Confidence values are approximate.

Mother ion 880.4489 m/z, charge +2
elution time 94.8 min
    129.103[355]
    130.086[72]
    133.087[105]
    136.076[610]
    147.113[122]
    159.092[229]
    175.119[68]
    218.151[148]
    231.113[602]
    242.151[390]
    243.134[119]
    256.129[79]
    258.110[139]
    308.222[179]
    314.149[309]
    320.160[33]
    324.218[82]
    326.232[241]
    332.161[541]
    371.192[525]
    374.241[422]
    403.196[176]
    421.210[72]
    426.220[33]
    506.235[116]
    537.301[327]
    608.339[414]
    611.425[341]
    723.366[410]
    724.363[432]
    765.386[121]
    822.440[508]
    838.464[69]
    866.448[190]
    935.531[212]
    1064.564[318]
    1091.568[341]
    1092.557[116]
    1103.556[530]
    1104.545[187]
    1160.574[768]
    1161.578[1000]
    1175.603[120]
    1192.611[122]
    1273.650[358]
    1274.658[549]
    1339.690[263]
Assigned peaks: y1-H2O = 129.103 | y1-NH3 = 130.086 | immonium Y = 136.076 | y1 = 147.113 | y2 = 218.151 | b2-H2O = 231.113 | EI internal = 243.134 | QE internal = 258.110 | TAF internal = 320.160 | b3-H2O = 332.161 | QEI internal = 371.192 | y4 = 374.241 | b4-H2O = 403.196 | b4 = 421.210 | y5 = 537.301 | y6 = 608.339 | y7 = 723.366 | y8 = 822.440 | y9 = 935.531 | y10 = 1064.564 | y11-NH3 = 1175.603 | y11 = 1192.611 | y12 = 1339.690
ID: FTTAFQEIVDAYGVAK
Est. probability: 99%
Modifications: none | Molecular formula: C82H122N18O25 | Calculated monoisotopic mass: 1758.8829 Da | Share of listed intensity explained: 49% | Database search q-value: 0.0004 | Measured neutral mass: 1758.883 Da

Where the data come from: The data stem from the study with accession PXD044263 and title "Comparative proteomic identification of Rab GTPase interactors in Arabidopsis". Organism of origin: Arabidopsis thaliana. Sample details: strain: Col-0; material: roots; treatment: naphthyl acetic acid; dose: 5 µM; time: 3 days after treatment (17 days growth); medium: 0.3x Murashige and Skoog, 1% sucrose, liquid; extract: anti-GFP co-immunoprecipitation of crosslinked microsomes. Protease for the digest: trypsin. Note that the instrument was Q Exactive.